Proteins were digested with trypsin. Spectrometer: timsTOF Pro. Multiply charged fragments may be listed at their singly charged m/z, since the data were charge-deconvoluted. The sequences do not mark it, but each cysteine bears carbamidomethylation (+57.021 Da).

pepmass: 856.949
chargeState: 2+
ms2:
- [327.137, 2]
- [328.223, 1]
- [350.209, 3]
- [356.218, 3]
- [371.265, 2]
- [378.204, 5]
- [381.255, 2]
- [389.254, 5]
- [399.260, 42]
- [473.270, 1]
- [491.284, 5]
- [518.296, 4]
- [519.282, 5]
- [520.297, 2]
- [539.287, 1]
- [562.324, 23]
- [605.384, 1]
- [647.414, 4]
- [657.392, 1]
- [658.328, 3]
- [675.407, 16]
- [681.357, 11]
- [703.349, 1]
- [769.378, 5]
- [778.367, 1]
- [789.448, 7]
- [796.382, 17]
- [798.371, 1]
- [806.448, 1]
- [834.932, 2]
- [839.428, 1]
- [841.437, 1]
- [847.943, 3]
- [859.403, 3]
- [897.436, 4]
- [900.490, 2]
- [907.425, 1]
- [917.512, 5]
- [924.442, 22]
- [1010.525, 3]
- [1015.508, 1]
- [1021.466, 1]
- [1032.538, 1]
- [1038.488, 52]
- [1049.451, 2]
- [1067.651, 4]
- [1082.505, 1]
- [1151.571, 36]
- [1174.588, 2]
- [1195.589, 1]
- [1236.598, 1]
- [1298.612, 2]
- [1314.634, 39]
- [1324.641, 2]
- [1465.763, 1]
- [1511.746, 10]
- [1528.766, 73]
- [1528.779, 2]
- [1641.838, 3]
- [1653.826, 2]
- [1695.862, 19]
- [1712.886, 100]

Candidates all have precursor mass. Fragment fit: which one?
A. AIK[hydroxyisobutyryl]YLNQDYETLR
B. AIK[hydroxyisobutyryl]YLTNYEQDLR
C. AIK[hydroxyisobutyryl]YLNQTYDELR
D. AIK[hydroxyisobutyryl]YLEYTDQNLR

A, peptide AIK[hydroxyisobutyryl]YLNQDYETLR. How many b and y ions does each candidate match? 18 for A, 8 for B, 12 for C and 8 for D.

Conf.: highly likely
Peak annotations:
328.223 internal-IK[hydroxyisobutyryl]
350.209 internal-K[hydroxyisobutyryl]Y-CO
371.265 a3
378.204 internal-K[hydroxyisobutyryl]Y
381.255 b3-H2O
389.254 y3
399.260 b3
491.284 internal-IK[hydroxyisobutyryl]Y
518.296 y4
562.324 b4
647.414 a5
657.392 b5-H2O
675.407 b5
681.357 y5
778.367 y6-H2O
789.448 b6
796.382 y6
847.943 prec-H2O 2+
900.490 b7-NH3
907.425 y7-NH3
917.512 b7
924.442 y7
1015.508 b8-NH3
1021.466 y8-NH3
1032.538 b8
1038.488 y8
1151.571 y9
1195.589 b9
1314.634 y10
1324.641 b10
1511.746 y11-NH3
1528.766 y11
1641.838 y12
1712.886 prec